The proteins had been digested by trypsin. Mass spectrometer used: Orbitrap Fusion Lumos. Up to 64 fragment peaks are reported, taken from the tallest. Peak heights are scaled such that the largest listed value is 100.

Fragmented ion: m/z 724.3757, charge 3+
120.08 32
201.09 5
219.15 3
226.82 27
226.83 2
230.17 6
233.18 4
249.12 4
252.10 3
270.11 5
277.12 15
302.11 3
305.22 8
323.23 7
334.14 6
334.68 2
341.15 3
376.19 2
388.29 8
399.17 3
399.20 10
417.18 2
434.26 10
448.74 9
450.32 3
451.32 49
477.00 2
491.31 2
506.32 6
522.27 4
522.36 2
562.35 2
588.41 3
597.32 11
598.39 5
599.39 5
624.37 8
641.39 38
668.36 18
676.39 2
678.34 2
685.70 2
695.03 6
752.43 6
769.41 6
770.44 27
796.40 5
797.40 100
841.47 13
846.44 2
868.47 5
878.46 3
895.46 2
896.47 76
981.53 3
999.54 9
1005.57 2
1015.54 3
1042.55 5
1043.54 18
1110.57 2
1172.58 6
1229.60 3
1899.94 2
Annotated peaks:
| m/z | ion |
|---|---|
| 451.32 | y1 +K[+304.2071] |
| 641.39 | y2 +W[+3.9949] |
| 770.44 | y3 +E |
| 841.47 | y4 +A |
| 999.54 | y6 +GT |
| 434.26 | b1 +[+304.2071]-E |
| 597.32 | b2 +Y |
| 668.36 | b3 +A |
| 797.40 | b4 +E |
| 896.47 | b5 +V |
| 1043.54 | b6 +F |
| 1172.58 | b7 +E |
| 1229.60 | b8 +G |
| 624.37 | y2-NH3 |
| 752.43 | y3-H2O |
| 981.53 | y6-H2O |
| 1110.57 | y7-H2O |
| 878.46 | b5-H2O |
| 769.41 | a4 |
| 868.47 | a5 |
| 1015.54 | a6 |
| 201.09 | int AE |
| 249.12 | int FE-CO |
| 277.12 | int FE |
| 334.14 | int FEG |
| 376.19 | int EVF |
| 120.08 | imm. F |
| 305.22 | whole tag |
Ranked matches:
1) [+304.2071]-EYAEVFEGTAEW[+3.9949]K[+304.2071]	probable, 90%
Theoretical neutral mass: 2170.1079 Da
Precursor error: -1.2 ppm
Cleavages seen: 12 of 12
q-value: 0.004
Neutral mass: 2170.105 Da
Residues the ladder does not order: none